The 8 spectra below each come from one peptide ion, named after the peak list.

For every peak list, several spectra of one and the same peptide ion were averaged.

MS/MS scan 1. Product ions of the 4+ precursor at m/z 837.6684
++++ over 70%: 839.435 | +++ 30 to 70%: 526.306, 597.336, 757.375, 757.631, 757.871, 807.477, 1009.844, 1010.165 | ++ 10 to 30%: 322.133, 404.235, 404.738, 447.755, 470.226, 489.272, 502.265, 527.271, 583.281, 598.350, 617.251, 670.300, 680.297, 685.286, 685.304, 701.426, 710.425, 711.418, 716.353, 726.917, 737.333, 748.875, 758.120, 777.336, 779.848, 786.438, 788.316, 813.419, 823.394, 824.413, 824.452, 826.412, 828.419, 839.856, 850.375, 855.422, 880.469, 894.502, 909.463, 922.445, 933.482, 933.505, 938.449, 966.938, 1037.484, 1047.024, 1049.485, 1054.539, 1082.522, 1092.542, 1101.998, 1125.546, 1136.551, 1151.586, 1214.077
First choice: TGYPFGSLVDFANDSMGHPIFSLSPLAIHTR
Confidence: strong
Mods: none
Molecular formula: C153H227N39O44S
Calculated mass: 3346.6445 Da
Peaks accounted for:
322.133	b3
404.235	y7^2
447.755	y8^2
502.265	PFGSL internal
526.306	y4
597.336	y5
598.350	y5+i
710.425	y6
757.375	y28^4
757.631	y28^4+i
757.871	y28^4+2i
758.120	y28^4+3i
786.438	y14-17^2
807.477	y7
823.394	b8
880.469	y16-17^2
894.502	y8
922.445	b9
1037.484	b10
1047.024	y19^2
1082.522	y20^2

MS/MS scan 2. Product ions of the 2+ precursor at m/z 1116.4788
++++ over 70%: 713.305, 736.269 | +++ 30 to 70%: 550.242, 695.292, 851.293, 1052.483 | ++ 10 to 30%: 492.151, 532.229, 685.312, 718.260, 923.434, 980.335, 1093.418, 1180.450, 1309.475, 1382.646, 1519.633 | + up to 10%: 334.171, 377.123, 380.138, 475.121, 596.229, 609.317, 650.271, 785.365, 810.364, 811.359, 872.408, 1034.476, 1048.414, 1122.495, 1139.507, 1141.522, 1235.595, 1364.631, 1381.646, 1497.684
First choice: SFVSEYPIESIEDPFDQDD
Confidence: very strong
Mods: none
Molecular formula: C99H138N20O39
Calculated mass: 2230.9430 Da
From protein: Enolase 1 (ENO1, P26301)
Peaks accounted for:
334.171	b3
377.123	y3
380.138	SEY internal
475.121	y4-17
492.151	y4
532.229	b5-18
550.242	b5
685.312	a6
695.292	b6-18
713.305	b6
718.260	y6-18
736.269	y6
810.364	b7
811.359	b7+i
851.293	y7
923.434	b8
980.335	y8
1034.476	b9-18
1052.483	b9
1093.418	y9
1139.507	b10
1180.450	y10
1309.475	y11
1381.646	b12
1382.646	b12+i
1519.633	y13

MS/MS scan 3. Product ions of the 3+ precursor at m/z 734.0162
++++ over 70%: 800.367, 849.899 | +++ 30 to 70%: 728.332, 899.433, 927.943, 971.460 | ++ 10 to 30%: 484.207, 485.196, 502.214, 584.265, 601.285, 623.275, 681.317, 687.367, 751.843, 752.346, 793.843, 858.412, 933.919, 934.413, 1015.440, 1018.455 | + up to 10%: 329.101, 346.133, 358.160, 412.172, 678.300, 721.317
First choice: SGNSGVVPFHSLC[Carbamidomethyl]GDAPEIEK
Confidence: strong
Mods: carbamidomethylation on C13
Molecular formula: C94H146N26O33S
Calculated mass: 2199.0266 Da
Peaks accounted for:
329.101	b4-17
346.133	b4
484.207	b6-18
485.196	b6-17
502.214	b6
584.265	b7-17
601.285	b7
678.300	y12^2
681.317	b8-17
728.332	precursor-17^3
751.843	y13^2
752.346	y13^2+i
800.367	y14^2
849.899	y15^2
858.412	y8
899.433	y16^2
927.943	y17^2
971.460	y18^2

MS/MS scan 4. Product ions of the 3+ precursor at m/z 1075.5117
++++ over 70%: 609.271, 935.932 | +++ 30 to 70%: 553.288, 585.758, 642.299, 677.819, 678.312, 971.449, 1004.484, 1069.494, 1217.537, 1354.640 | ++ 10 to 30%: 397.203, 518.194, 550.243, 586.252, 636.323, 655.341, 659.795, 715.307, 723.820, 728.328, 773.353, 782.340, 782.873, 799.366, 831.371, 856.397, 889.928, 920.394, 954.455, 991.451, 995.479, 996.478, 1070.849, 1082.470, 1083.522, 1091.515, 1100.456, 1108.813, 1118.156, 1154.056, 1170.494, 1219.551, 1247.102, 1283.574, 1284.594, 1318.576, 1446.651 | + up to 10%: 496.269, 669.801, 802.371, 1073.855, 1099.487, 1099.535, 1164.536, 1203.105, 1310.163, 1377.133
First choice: QQTC[Carbamidomethyl]PLAGGDAALAPIDVQTPEAFDNAYYK
Confidence: strong
Mods: carbamidomethylation on C4
Molecular formula: C142H214N36O48S
Calculated mass: 3223.5132 Da
Peaks accounted for:
397.203	APID internal
518.194	b4
553.288	PIDVQ internal
609.271	y10^2
659.795	y11^2
715.307	y12-17^2
723.820	y12^2
728.328	b6
773.353	y6
782.340	b7-17
799.366	b7
856.397	b8
920.394	y7
935.932	y16^2
971.449	y17^2
991.451	y8
1069.494	precursor-18^3
1082.470	b11-17
1099.487	b11
1170.494	b12
1217.537	y10
1283.574	b13
1284.594	b13+i
1318.576	y11
1354.640	b14
1446.651	y12

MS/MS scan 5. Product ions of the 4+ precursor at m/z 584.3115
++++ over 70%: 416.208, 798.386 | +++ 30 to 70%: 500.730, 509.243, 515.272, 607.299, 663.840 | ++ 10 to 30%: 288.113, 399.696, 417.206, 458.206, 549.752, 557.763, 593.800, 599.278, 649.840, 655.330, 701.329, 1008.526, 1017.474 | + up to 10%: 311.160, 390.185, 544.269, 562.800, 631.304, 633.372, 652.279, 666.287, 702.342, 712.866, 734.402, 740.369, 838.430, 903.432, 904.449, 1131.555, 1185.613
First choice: RWDKPGYNPVIPLPADVPGDK
Confidence: very strong
Mods: none
Molecular formula: C108H164N28O30
Calculated mass: 2333.2168 Da
Peaks accounted for:
399.696	y8^2
416.208	y4
417.206	y4+i
458.206	b3
500.730	b8-17^2
509.243	b8^2
515.272	y5
557.763	b9^2
607.299	b10^2
655.330	b11-17^2
663.840	b11^2
701.329	y7
702.342	y7+i
740.369	b6
798.386	y8
903.432	b7
904.449	b7+i
1008.526	y10
1017.474	b8

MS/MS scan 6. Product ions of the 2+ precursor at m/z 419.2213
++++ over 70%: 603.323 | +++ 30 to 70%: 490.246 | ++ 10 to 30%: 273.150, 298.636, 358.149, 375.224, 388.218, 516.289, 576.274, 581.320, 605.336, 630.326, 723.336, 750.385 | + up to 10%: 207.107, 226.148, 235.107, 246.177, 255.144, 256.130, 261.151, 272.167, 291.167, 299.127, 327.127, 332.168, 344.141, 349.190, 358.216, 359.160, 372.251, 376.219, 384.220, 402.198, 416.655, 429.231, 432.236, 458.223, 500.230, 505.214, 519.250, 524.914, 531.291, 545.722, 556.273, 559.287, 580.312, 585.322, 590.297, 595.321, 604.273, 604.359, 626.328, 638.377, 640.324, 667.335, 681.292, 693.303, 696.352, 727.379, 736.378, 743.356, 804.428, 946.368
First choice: SFLDEVK
Confidence: very strong
Mods: none
Molecular formula: C38H60N8O13
Calculated mass: 836.4280 Da
From protein: NAD(P)H-quinone oxidoreductase subunit 5, chloroplastic (ndhF, P46620)
Peaks accounted for:
207.107	a2
235.107	b2
246.177	y2
344.141	DEV internal
375.224	y3
490.246	y4
585.322	y5-18
603.323	y5
750.385	y6

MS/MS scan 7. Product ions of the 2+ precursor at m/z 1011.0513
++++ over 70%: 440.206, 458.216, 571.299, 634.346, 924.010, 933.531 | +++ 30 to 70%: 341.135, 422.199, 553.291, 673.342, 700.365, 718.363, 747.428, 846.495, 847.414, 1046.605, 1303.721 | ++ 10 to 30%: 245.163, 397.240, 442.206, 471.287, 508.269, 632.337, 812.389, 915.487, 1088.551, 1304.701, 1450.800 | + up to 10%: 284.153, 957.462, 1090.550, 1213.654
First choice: SSPSVIFEQLSVIYNLPK
Confidence: very strong
Mods: none
Molecular formula: C94H149N21O28
Calculated mass: 2020.0881 Da
Peaks accounted for:
284.153	PSV internal
341.135	b4-18
397.240	PSVI internal
440.206	b5-18
458.216	b5
471.287	y4
553.291	b6-18
571.299	b6
634.346	y5
673.342	PSVIFE internal
700.365	b7-18
718.363	b7
747.428	y6
846.495	y7
847.414	b8
915.487	y16-17^2
924.010	y16^2
933.531	y8
957.462	b9-18
1046.605	y9
1088.551	b10
1303.721	y11
1450.800	y12

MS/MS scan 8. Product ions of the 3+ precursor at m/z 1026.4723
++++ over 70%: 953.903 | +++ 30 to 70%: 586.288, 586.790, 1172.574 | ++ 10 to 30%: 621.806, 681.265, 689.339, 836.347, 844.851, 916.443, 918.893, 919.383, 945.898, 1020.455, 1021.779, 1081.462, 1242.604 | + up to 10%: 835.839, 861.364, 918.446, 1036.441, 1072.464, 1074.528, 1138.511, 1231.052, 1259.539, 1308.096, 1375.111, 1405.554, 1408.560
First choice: TFTDSEWGTGHADPSVFAPSALDAGQWAR
Confidence: strong
Mods: none
Molecular formula: C137H193N37O45
Calculated mass: 3076.3951 Da
Peaks accounted for:
586.288	y11^2
586.790	y11^2+i
621.806	y12^2
681.265	b6
835.839	b16-18^2
836.347	b16-18^2+i
844.851	b16^2
916.443	y8
953.903	b18^2
1020.455	precursor-18^3
1072.464	b21-18^2
1074.528	y10
1081.462	b21^2
1242.604	y12
1259.539	b25^2
1405.554	b13

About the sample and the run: Sample origin: Zea mays. Fragmentation was carried out by CID.